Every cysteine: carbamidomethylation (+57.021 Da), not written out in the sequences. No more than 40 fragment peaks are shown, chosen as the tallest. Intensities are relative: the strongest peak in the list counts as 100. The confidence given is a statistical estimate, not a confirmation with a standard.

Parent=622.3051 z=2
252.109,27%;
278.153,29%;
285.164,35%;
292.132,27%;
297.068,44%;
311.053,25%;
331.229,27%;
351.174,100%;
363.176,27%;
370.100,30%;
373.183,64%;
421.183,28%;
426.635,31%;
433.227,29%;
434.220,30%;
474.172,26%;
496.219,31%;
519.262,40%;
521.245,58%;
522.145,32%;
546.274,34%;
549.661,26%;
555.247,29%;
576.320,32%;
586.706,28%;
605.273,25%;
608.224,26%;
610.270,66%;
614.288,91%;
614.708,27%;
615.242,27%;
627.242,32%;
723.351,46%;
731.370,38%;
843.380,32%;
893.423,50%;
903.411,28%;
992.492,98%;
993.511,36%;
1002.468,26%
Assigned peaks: 434.220 = y4; 521.245 = y5 +S; 893.423 = y8 +CVI; 992.492 = y9 +V; 252.109 = b2 +NH; 351.174 = b3 +V; 610.270 = b5 +CV; 723.351 = b6 +I
Ranking:
1. NHVCVISETGK - 0.99
Formula: C51H86N16O18S; Calculated monoisotopic mass: 1242.6027 Da; Mass error: -5.6 ppm; Backbone bonds with an ion: 5 of 10; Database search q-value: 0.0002; Observed mass: 1242.596 Da; Termini: one end was not made by the enzyme; Stretches of unproven order: N1-H2, C4-V5, E8-K11

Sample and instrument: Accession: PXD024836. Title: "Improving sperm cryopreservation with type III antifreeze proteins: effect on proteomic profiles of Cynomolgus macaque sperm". The sample: organism: Macaca fascicularis; material: sperm. Proteolysis: trypsin. The mass spectrometer was timsTOF Pro.